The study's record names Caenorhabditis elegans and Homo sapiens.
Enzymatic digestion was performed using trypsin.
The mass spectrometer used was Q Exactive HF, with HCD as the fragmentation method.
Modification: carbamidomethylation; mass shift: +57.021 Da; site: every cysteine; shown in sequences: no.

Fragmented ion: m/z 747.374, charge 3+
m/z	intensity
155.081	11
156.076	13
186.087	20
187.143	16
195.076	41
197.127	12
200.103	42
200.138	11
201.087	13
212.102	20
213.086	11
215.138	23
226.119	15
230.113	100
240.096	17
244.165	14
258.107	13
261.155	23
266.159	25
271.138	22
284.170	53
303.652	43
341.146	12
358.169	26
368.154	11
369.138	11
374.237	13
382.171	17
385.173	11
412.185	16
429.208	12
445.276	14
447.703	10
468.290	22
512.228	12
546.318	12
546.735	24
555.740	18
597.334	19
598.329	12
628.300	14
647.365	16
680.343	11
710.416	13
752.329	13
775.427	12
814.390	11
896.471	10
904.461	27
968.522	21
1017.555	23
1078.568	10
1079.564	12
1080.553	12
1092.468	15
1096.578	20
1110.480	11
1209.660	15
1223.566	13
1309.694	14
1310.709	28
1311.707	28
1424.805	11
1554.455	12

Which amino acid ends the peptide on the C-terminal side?
It is lysine (K).

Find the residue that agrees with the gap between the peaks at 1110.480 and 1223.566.
Gap of 113.086 observed, consistent with residue mass 113.084 for leucine or isoleucine (L/I).

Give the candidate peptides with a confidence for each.
LRDHDDAAESLIEQTTALNK
Chance of being right: 0.99

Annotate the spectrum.
261.155 y2; 374.237 y3; 445.276 y4; 546.318 y5; 647.365 y6; 775.427 y7; 904.461 y8; 1017.555 y9; 752.329 b6; 412.185 b7^2; 447.703 b8^2; 512.228 b9^2; 1110.480 b10; 555.740 b10^2; 1223.566 b11; 368.154 b6-NH3^2; 1092.468 b10-H2O; 546.735 b10-H2O^2; 258.107 internal DAA

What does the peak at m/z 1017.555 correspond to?
The peak at m/z 1017.555 belongs to y9, i.e. the last 9 residues (IEQTTALNK), charge 1+.